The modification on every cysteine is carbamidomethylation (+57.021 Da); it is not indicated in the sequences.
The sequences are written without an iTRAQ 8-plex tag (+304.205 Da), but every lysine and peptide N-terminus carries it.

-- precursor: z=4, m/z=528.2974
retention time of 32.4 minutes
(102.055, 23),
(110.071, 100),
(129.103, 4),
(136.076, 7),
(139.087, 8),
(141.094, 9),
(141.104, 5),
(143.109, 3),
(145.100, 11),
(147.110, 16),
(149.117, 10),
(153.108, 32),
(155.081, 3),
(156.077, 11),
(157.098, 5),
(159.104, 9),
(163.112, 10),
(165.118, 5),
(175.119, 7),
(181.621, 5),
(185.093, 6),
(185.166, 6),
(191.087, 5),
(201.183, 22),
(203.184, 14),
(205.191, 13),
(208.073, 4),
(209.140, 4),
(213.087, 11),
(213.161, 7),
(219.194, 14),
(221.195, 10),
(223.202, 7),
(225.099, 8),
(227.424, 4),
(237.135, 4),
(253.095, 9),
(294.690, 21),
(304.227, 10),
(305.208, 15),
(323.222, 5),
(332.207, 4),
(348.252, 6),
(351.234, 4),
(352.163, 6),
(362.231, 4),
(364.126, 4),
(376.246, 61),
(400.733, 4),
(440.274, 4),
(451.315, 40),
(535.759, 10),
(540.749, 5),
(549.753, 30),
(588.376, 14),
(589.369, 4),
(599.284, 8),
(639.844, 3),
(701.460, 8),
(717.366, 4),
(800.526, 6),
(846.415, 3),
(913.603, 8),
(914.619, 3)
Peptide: APDEEDHVLVLHK 99%
Modified residues: only the fixed ones | Chemical formula: C80[13C]14H152N24[15N]2O28 | Precursor mass error: -3.5 ppm | Cleavages seen: 9 of 12 | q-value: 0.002 | Neutral mass: 2109.160 Da | Termini: one end was not made by the enzyme | Residues whose order the peaks leave open: P2-E4, D6-H7
Peak annotations: 102.055: immonium E, 110.071: immonium H, 185.093: internal PD-28, 185.166: internal VL-28, 209.140: internal HV-28, 213.087: internal PD, 213.161: internal VL, 225.099: internal DH-28, 237.135: internal HV, 253.095: internal DH, 294.690: y2(2+), 305.208: y5(3+), 348.252: a1, 351.234: y3(2+), 352.163: internal DHV, 376.246: b1, 451.315: y1, 540.749: b7-18(2+), 549.753: b7(2+), 588.376: y2, 599.284: b8(2+), 701.460: y3, 717.366: b4, 800.526: y4, 846.415: b5, 913.603: y5

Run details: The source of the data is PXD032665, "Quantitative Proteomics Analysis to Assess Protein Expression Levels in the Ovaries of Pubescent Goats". The specimen is from Capra hircus. Experimental condition: strain: Anhui white goat; material: ovary; itraq mix: prepubertal and pubertal ovaries. Proteins were subjected to digestion with trypsin. MS/MS acquired on Q Exactive HF.